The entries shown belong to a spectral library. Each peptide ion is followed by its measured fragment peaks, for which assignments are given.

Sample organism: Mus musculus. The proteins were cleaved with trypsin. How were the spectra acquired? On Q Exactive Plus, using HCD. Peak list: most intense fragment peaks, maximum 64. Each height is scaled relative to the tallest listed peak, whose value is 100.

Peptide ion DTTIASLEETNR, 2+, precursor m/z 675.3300
94.269 3
97.731 3
101.071 5
102.055 4 imm E
102.155 2
102.162 5
102.273 2
110.071 11
120.081 6
129.102 17
130.086 4
136.076 11
144.065 2
147.113 8
169.133 5
173.128 3 internal-SL-CO
175.119 14 y1
185.128 3 internal-IA
185.165 6
187.144 16 internal-TI-CO
189.086 6 a2
197.128 5 internal-TI-H2O
199.071 11 b2-H2O
199.180 5
201.123 3 internal-SL
213.159 3
215.139 10 internal-TI
217.081 8 b2
223.155 5
227.174 3
244.165 6
251.149 4
254.113 5
256.092 4
268.165 3
272.128 3
272.171 11
282.108 28
300.118 63 b3-H2O
300.151 2
316.169 2
318.128 14 b3
332.196 3
385.207 4
390.208 9 y3
413.203 16 b4-H2O
431.213 4 b4
484.236 4 b5-H2O
519.253 12 y4
601.337 3
628.341 3
648.292 24 y5
734.363 3
738.404 6
761.375 19 y6
831.385 3 y7-NH3
848.408 59 y7
901.435 6 y8-H2O
902.424 4 y8-NH3
919.446 100 y8
1032.529 18 y9
1079.527 6
1123.595 3
1133.581 5 y10
How sure: 99%

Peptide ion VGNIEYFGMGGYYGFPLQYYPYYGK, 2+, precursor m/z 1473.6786
204.134 8 y2
228.134 3 internal-NI
233.128 8 internal-YP-CO
240.134 4
261.123 14 internal-YP
271.140 17 b3
285.156 4 internal-GNI
339.202 19 internal-PLQ
356.229 9 a4
357.175 3 internal-NIE
367.197 26 y3
384.224 5 b4
389.180 3
397.171 5
414.199 4 internal-GNIE
424.185 11 internal-YYP
468.245 3
474.270 4
479.191 4
481.208 4 internal-PYYG
486.270 3 internal-FPLQ
496.239 5 b5-NH3
499.215 3
502.265 10 internal-PLQY
513.268 6 b5
530.261 9 y4
551.280 3
559.254 3
560.237 7
577.259 3
587.248 3 internal-YYPY
609.305 4
627.313 100 y5
631.311 6
637.337 5
659.305 5 b6-NH3
665.330 7 internal-PLQYY
676.331 4 b6
706.351 3
707.309 3
772.366 4
778.373 3
790.376 33 y6
806.367 6 b7-NH3
823.395 3 b7
863.392 4 b8-NH3
869.426 4
925.437 4
953.438 16 y7
1064.472 6 y8-NH3
1081.500 8 y8
1088.507 3
1125.472 3
1291.636 39 y10
1438.698 5 y11
1495.720 13 y12
1497.713 3
1658.782 8 y13
1821.830 4 y14
1878.896 4 y15
1935.913 8 y16
2123.965 8 y18
2271.046 4 y19
2272.025 6
How sure: 99%